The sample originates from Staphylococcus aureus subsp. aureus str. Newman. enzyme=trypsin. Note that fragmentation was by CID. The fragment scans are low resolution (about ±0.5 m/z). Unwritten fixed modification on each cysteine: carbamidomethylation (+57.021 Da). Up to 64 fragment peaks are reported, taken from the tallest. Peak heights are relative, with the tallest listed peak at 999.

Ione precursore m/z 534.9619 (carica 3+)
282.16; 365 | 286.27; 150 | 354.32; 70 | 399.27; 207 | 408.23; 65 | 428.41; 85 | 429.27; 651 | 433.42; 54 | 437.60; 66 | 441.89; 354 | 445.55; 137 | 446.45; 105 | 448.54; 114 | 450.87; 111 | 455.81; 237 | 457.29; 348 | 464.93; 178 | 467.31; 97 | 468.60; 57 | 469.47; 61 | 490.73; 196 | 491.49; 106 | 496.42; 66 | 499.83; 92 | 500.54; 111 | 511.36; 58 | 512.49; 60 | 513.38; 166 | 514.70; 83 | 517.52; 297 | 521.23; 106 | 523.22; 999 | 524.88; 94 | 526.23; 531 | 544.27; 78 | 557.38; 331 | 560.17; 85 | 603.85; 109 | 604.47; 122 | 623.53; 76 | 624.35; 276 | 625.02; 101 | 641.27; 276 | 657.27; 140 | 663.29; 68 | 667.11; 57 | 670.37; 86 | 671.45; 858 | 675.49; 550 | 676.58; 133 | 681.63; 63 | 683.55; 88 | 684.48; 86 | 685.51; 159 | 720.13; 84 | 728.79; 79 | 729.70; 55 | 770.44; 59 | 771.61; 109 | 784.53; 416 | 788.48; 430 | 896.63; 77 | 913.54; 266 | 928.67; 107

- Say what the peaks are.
  b4-NH3 or b8-H2O++ = 399.27, b8++ = 408.23, y8++ = 445.55, b9++ or y9-H2O++ = 464.93, b10++ = 500.54, b5-H2O = 526.23, b5 = 544.27, b11++ = 557.38, y5 = 604.47, b6 or y6-H2O = 657.27, y6 = 675.49, y6 M+1 = 676.58, b14-H2O++ = 720.13, y7 = 788.48, b9 = 928.67

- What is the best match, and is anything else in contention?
  1. DKATQLGTIANETIK | very strong

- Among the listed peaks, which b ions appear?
  b5, b8, b9, b10 and b11.

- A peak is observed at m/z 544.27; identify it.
  What appears at m/z 544.27 is b5, namely the first 5 residues (DKATQ), charge 1+.

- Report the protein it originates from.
  Uncharacterized protein (NWMN_1645, A0A0H3K8U0), residues 51 to 65.